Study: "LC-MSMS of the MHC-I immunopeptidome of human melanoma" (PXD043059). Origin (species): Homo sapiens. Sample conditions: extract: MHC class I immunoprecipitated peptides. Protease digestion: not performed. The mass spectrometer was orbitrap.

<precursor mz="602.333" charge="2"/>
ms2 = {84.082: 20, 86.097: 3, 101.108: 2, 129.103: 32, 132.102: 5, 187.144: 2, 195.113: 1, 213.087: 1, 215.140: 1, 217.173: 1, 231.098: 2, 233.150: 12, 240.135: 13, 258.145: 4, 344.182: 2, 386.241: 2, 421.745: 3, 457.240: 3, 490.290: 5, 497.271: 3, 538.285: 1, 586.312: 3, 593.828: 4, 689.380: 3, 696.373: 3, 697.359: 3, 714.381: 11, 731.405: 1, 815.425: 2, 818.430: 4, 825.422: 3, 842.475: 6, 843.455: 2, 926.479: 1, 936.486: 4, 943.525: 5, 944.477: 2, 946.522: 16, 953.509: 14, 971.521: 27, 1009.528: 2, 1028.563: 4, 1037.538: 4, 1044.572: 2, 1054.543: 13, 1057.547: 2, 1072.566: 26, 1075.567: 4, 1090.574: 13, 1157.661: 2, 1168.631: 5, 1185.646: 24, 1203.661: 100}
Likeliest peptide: KEKEAQKETI, probability 99%
Mods: none; Chemical formula: C51H90N14O19; Calculated mass: 1202.6507 Da; Matched intensity: 75%; Bond coverage: 8 of 9; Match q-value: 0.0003; Measured neutral mass: 1202.651 Da; Stretches of unproven order: A5-Q6
Marked peaks:
- imm. K-NH3, 84.082
- imm. L/I, 86.097
- a1, 101.108
- y1, 132.102
- int. ET-H2O, 213.087
- y2-H2O, 215.140
- int. ET, 231.098
- y2, 233.150
- b2-H2O, 240.135
- b2, 258.145
- y3-H2O, 344.182
- b3, 386.241
- b7++, 421.745
- int. KEAQ, 457.240
- y4, 490.290
- b4-H2O, 497.271
- y9++, 538.285
- prec-NH3++, 593.828
- y6, 689.380
- b6-H2O, 696.373
- b6-NH3, 697.359
- b6, 714.381
- y7, 818.430
- b7, 842.475
- a8, 943.525
- y8, 946.522
- b8-H2O, 953.509
- b8, 971.521
- a9, 1044.572
- b9-H2O, 1054.543
- y9-H2O, 1057.547
- b9, 1072.566
- y9, 1075.567
- prec, 1203.661